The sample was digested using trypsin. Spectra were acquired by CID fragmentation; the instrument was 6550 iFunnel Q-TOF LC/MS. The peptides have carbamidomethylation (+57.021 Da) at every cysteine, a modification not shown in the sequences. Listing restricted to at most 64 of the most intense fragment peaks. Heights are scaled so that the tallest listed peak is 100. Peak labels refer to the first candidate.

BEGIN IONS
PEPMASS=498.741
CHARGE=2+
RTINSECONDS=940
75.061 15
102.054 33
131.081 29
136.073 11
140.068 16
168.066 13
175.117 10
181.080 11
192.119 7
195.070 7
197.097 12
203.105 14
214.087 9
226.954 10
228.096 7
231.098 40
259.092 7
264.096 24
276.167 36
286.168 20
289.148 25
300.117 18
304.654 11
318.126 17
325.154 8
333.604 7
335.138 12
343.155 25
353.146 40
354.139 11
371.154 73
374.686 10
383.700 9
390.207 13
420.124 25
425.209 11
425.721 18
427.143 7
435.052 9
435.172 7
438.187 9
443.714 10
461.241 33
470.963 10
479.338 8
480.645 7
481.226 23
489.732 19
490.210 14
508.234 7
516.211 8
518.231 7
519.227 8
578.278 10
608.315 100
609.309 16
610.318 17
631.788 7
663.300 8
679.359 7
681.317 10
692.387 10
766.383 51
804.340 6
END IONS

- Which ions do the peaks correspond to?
  175.117	y1 +R
276.167	y2 +T
390.207	y3 +N
461.241	y4 +A
608.315	y5 +F
679.359	y6 +A
766.383	y7 +S
383.700	y7^2
231.098	b2 +ET
318.126	b3 +S
374.686	y7-H2O^2
425.209	y8-H2O^2
300.117	b3-H2O
371.154	b4-H2O
518.231	b5-H2O
804.340	b8-H2O
102.054	a1
203.105	a2
489.732	prec-H2O^2

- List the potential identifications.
  ETSAFANTR
Assignment confidence: near certain